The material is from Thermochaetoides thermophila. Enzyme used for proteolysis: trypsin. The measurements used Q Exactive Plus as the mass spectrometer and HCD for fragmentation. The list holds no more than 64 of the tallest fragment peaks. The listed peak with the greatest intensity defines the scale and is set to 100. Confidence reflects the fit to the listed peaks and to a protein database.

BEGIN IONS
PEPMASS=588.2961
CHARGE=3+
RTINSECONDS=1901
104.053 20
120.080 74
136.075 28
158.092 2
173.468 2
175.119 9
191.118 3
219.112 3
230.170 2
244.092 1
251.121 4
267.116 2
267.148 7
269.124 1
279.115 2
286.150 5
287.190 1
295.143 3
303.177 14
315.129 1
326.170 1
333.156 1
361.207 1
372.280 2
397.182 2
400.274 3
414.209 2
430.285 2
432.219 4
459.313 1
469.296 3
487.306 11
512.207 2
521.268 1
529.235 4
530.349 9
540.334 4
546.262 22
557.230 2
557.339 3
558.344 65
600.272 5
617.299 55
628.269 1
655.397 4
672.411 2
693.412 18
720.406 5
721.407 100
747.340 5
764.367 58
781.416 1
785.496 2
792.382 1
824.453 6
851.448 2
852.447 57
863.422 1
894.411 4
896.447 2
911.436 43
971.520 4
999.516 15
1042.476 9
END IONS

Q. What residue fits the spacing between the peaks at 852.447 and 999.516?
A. Gap of 147.069 observed, consistent with residue mass 147.068 for phenylalanine (F).

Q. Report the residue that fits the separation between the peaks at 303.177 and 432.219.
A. The match is glutamate (E): gap 129.042, residue mass 129.043.

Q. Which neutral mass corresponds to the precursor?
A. First m/z − 1.00728, then × 3: 1761.866 Da.

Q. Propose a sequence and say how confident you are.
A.
1. (tmt)-GLSAYMFFANEQR	0.99

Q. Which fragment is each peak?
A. b(5) = 721.407, imm(F) = 120.080, b(4) = 558.344, y(6) = 764.367, b(6) = 852.447, y(5) = 617.299, y(7) = 911.436, imm(Y) = 136.075, y(4) = 546.262, imm(M) = 104.053, a(5) = 693.412, b(7) = 999.516, y(2) = 303.177, b(3) = 487.306, a(4) = 530.349, y(1) = 175.119, y(8) = 1042.476, int FF-28 = 267.148, a(6) = 824.453, y(6)-17 = 747.340, y(5)-17 = 600.272, y(2)-17 = 286.150, y(4)-17 = 529.235, int MF-28 = 251.121, y(3) = 432.219, b(4)-18 = 540.334, y(7)-17 = 894.411, a(7) = 971.520, b(2) = 400.274, int FA = 219.112, int FA-28 = 191.118, b(3)-18 = 469.296, int FF = 295.143, cleaved tag = 230.170, int MF = 279.115, y(3)-18 = 414.209, a(2) = 372.280, y(1)-17 = 158.092, int ANE = 315.129, b(1) = 287.190, int NE = 244.092, a(3) = 459.313, int FAN = 333.156

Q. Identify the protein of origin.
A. Non-histone chromosomal protein 6 (CTHT_0010300, G0S0K1, Chaetomium thermophilum), residues 28 to 40.

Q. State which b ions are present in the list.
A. b1, b2, b3, b4, b5, b6 and b7.